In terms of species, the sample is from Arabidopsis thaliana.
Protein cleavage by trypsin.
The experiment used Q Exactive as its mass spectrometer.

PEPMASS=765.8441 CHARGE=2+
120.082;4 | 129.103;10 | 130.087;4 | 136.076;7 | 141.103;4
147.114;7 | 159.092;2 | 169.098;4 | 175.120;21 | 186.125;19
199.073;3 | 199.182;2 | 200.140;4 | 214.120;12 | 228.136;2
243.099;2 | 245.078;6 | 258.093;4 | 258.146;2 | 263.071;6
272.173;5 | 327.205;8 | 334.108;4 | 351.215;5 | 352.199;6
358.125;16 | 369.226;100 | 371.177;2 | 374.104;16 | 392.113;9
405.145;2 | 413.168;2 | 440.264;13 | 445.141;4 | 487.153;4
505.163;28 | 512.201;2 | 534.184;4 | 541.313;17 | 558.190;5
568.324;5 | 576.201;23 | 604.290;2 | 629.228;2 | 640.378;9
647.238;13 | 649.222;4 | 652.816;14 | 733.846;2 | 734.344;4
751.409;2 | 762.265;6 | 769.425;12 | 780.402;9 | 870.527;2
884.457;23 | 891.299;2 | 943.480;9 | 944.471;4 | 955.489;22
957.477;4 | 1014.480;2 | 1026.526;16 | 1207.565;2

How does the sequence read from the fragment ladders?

The precursor at m/z 765.8441 with charge 2+ has a neutral mass of 1529.674 Da.

y series, read from the C-terminus, beginning at water plus a proton (19.018):
y1 175.120: +156.102 = R
y2 272.173: +97.053 = P
y3 369.226: +97.053 = P
y4 440.264: +71.038 = A
y5 541.313: +101.049 = T
y6 640.378: +99.065 = V
y7 769.425: +129.047 = E
y8 884.457: +115.032 = D
y9 955.489: +71.032 = A
y10 1026.526: +71.037 = A
The last y ion falls 504.15 short of MH+, which corresponds to an unassigned stretch

The b series is read from the N-terminus and starts from a proton (1.007):
b2 243.099: +242.092 = a gap that could be N + Q
b3 358.125: +115.026 = D
b4 505.163: +147.038 = M(+15.99)
b5 576.201: +71.038 = A
b6 647.238: +71.037 = A
b7 762.265: +115.027 = D

Result: [gap 242.092]DM[Oxidation]AADEVTAPPR, incomplete where a mass is shown.

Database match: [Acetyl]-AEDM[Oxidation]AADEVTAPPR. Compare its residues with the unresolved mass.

[Acetyl]-AE weighs 242.090, for the gap of 242.092.
Its calculated mass is 1529.667 Da, and the precursor gives 1529.674.

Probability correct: 99%
Peak assignments:
  141.10 int(AP-CO)
  169.10 int(AP)
  175.12 y1
  243.10 b2
  245.08 int(ED)
  263.07 int(DM[Oxidation])
  272.17 y2
  334.11 int(DM[Oxidation]A)
  351.22 y3-H2O
  352.20 y3-NH3
  358.13 b3
  369.23 y3
  374.10 int(EDM[Oxidation]-H2O)
  392.11 int(EDM[Oxidation])
  405.15 int(DM[Oxidation]AA)
  440.26 y4
  487.15 b4-H2O
  505.16 b4
  512.20 b5-CH4SO
  541.31 y5
  558.19 b5-H2O
  576.20 b5
  629.23 b6-H2O
  640.38 y6
  647.24 b6
  733.85 precursor-CH4SO++
  751.41 y7-H2O
  762.27 b7
  769.43 y7
  884.46 y8
  955.49 y9
  1026.53 y10